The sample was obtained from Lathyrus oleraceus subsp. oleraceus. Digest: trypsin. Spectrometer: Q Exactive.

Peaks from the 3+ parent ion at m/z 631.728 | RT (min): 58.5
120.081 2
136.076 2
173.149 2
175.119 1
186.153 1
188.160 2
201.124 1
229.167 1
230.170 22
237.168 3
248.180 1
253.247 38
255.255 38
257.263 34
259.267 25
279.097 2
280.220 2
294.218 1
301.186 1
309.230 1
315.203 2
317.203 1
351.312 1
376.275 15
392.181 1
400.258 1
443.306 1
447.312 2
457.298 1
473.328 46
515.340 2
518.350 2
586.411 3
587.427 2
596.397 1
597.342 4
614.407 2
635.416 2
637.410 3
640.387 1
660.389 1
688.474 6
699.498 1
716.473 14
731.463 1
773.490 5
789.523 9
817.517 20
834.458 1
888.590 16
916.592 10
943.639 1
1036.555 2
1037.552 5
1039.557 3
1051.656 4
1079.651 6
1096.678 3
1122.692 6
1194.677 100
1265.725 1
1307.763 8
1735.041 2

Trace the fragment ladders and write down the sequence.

The precursor has m/z 631.728 and charge 3+, which gives a neutral mass of 1892.162 Da.

y series, C-terminal end first, starting from the mass of water plus a proton (19.018):
y1 376.275: +357.257 = K(+229.16)
y2 473.328: +97.053 = P
y3 586.411: +113.083 = L/I
y4 699.498: +113.087 = L/I
Subtract the last y ion from the whole peptide (MH+): 1193.67 = residues not identified by this step

b ions read from the N-terminal end; the starting point is a proton (1.007):
b1 587.427: +586.420 = K(+229.16) with the terminal +229.16
b2 716.473: +129.046 = E
b3 817.517: +101.044 = T
b4 916.592: +99.075 = V
b5 1079.651: +163.059 = Y
b6 1194.677: +115.026 = D
b7 1307.763: +113.086 = L/I
Gap between the last b ion and the whole peptide (MH+, less water): 567.40 = residues not identified by this step

The match is the peptide [+229.1629]-K[+229.1629]ETVYDLLPK[+229.1629]. Its calculated mass is 1892.159 Da. These steps cannot tell L from I.

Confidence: 0.99
Annotated peaks: b6 (1194.677); y2 (473.328); whole tag (230.170); b3 (817.517); a4 (888.590); y1 (376.275); b2 (716.473); b4 (916.592); a3 (789.523); b7 (1307.763); a2 (688.474); b5 (1079.651); a5 (1051.656); y3 (586.411); y2(2+) (237.168); int(YD) (279.097); b1 (587.427); Imm-Y (136.076); int(TV) (201.124); y4 (699.498); b1(2+) (294.218); int(YDL) (392.181); b3-18(2+) (400.258)